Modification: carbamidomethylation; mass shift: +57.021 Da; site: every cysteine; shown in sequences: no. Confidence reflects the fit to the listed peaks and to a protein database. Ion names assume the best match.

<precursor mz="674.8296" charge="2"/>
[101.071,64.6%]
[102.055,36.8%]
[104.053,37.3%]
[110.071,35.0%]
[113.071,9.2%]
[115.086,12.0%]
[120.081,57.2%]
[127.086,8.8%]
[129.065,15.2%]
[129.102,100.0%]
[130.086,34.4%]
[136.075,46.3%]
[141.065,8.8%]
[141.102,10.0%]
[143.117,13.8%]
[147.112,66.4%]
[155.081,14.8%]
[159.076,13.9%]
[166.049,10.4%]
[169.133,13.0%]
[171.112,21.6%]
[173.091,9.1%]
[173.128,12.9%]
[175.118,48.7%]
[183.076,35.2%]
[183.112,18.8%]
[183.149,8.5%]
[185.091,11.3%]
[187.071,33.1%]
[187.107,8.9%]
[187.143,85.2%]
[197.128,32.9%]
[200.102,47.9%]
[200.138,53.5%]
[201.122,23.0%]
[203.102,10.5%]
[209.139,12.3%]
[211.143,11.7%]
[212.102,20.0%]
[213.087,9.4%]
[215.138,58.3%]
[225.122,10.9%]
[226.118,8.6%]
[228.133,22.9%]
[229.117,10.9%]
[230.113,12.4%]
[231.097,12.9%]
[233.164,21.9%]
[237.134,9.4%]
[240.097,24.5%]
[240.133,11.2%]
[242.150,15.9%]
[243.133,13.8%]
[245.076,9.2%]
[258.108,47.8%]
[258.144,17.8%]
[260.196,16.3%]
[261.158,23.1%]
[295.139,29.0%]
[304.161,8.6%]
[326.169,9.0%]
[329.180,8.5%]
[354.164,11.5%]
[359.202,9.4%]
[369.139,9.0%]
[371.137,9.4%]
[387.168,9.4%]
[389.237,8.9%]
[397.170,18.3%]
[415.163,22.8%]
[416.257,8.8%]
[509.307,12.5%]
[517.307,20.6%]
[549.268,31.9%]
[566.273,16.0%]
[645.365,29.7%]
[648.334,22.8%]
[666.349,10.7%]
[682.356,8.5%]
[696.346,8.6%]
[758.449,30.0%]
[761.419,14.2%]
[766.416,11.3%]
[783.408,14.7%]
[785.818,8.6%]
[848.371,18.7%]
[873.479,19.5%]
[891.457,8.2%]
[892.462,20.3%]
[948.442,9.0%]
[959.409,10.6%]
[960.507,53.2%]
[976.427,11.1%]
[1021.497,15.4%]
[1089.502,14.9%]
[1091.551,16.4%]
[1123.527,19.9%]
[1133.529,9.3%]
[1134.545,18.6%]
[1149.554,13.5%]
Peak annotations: 175.118 is y1 +R, 416.257 is y3 +QL, 517.307 is y4 +T, 645.365 is y5 +Q, 758.449 is y6 +L, 873.479 is y7 +D, 960.507 is y8 +S, 1091.551 is y9 +M, 187.071 is b2 +EG, 258.108 is b3 +A, 240.097 is b3-H2O, 371.137 is b4-H2O, 102.055 is a1, 159.076 is a2, 230.113 is a3, 101.071 is imm. Q, 104.053 is imm. M
ID: EGAMSDLQTQLR (very high, 99%)
Elemental formula: C54H93N17O21S
Monoisotopic mass: 1347.6453 Da
Share of listed intensity explained: 24%
Cleavages seen: 9 of 11
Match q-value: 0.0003
Protein: ELKS/RAB6-interacting/CAST family member 1 (LOC115595301, A0A671VQJ0)
Protein positions: 167-178
Taxon: Sparus aurata
Observed mass: 1347.645 Da
Stretches of unproven order: E1-G2, Q10-L11

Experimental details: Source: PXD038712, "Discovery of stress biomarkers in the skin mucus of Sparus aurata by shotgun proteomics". The sample under study is from Sparus aurata. Conditions of this sample: material: skin mucus; treatment: hypoxia. The protease here was trypsin. Tandem mass spectra were obtained on Q Exactive.